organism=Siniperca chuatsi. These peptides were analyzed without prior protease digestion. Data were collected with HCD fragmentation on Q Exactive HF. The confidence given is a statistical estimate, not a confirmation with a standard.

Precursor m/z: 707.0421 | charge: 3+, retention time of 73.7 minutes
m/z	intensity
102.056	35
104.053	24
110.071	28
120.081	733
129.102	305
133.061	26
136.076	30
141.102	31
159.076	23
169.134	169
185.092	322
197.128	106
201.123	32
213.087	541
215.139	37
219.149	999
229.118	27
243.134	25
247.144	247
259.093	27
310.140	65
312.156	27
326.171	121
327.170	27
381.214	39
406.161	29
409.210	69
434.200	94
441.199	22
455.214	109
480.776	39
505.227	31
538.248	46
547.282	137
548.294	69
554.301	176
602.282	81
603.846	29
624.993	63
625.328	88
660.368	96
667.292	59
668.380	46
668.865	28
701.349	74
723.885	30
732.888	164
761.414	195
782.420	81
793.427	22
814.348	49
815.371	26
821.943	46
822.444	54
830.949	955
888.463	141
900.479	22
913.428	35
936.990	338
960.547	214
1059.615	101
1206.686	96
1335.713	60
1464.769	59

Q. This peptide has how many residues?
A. Its length is 19 residues.

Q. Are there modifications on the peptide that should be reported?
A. Nope.

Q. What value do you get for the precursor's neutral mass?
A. That works out to 2118.104 Da: (m/z − 1.00728) × 3.

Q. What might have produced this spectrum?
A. {"FVPDPVEEFVKATIISRDG": "secure, 99%"}

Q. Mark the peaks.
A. y4 434.200, y5 547.282, y6 660.368, y7 761.414, y7²⁺ 381.214, y9 960.547, y9²⁺ 480.776, y10 1059.615, y11 1206.686, y11²⁺ 603.846, y13 1464.769, y13²⁺ 732.888, y14²⁺ 782.420, y15²⁺ 830.949, y16²⁺ 888.463, y17²⁺ 936.990, y17³⁺ 624.993, b2 247.144, b8 913.428, y13-H2O²⁺ 723.885, y15-H2O²⁺ 821.943, y15-NH3²⁺ 822.444, a2 219.149, int VP-CO 169.134, int PD-CO 185.092, int VP 197.128, int IS 201.123, int PD 213.087, int TI 215.139, int VE 229.118, int EE 259.093, int PDP 310.140, int VPD 312.156, int PVE 326.171, int EEF 406.161, int VPDP 409.210, int DPVE 441.199, int PVEE 455.214, int VEEF 505.227, int PDPVE 538.248, int PVEEF 602.282, int PDPVEE 667.292, int PVEEFV 701.349, E immonium 102.056, F immonium 120.081, y17³⁺ iso1 625.328